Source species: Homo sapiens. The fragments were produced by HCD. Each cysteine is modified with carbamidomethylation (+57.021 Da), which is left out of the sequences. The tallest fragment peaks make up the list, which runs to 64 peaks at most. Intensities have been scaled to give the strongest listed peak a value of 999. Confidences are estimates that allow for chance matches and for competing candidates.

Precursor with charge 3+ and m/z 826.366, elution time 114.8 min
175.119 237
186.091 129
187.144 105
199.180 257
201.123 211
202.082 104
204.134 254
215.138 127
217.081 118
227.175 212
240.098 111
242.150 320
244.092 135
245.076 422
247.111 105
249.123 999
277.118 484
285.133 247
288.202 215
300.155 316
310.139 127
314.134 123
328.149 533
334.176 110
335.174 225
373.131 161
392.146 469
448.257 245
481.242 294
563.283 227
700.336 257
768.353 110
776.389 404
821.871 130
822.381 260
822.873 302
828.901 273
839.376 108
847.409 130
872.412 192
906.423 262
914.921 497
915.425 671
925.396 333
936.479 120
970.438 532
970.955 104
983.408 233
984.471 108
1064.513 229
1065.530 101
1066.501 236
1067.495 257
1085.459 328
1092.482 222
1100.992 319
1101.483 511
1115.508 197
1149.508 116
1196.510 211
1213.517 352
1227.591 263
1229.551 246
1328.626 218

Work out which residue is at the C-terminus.
Lysine, i.e. K.

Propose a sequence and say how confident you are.
FEDEQSVDQAVNMHFHDIMGK 99%

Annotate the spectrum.
204.134 y2; 249.123 a2; 277.118 b2; 335.174 y3; 373.131 int DEQ; 392.146 b3; 448.257 y4; 563.283 y5; 700.336 y6; 821.871 y14^2; 847.409 y7; 914.921 y16^2; 915.425 y16^2 M+1; 970.438 y17-17^2; 984.471 y8; 1092.482 y19-17^2; 1100.992 y19^2; 1115.508 y9; 1229.551 y10; 1328.626 y11

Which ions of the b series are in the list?
b2 and b3.